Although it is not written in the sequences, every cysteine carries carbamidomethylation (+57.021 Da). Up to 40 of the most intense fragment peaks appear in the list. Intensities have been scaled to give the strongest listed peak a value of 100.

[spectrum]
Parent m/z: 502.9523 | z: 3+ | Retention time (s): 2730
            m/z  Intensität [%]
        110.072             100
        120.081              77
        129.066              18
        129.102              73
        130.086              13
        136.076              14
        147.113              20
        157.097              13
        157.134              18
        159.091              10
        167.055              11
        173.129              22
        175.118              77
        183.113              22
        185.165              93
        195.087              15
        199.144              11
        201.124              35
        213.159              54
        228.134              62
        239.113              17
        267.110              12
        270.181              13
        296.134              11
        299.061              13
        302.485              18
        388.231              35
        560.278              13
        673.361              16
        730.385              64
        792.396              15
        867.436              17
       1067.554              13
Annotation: 110.072: immonium H, 129.066: b2, 129.102: internal GV-28, 157.097: internal GV, 173.129: internal VT-28, 175.118: y1, 183.113: internal VT-18, 185.165: internal VL-28, 195.087: internal HG, 199.144: internal VV, 201.124: internal VT, 213.159: internal VL, 228.134: b3, 239.113: internal TH, 270.181: internal GVL, 296.134: internal THG, 388.231: y3, 560.278: y5, 673.361: y6, 730.385: y7, 867.436: y8, 1067.554: y10
Sequences that fit:
#1 AGVLVVTHGLGDVNR [high]
Elemental formula: C65H111N21O20; Calculated monoisotopic mass: 1505.8314 Da; Precursor error: +2.4 ppm; Intensity explained: 78%; Cleavages seen: 9 of 14; Order taken from the database: A1-G2, L4-V5, V6-T7, G11-D12, V13-N14

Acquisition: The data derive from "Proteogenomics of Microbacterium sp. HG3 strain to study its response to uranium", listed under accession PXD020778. The sample was sourced from Microbacterium sp. Recorded for this sample: strain: HG3. Enzyme used for proteolysis: trypsin. Mass spectrometer used: Q Exactive HF.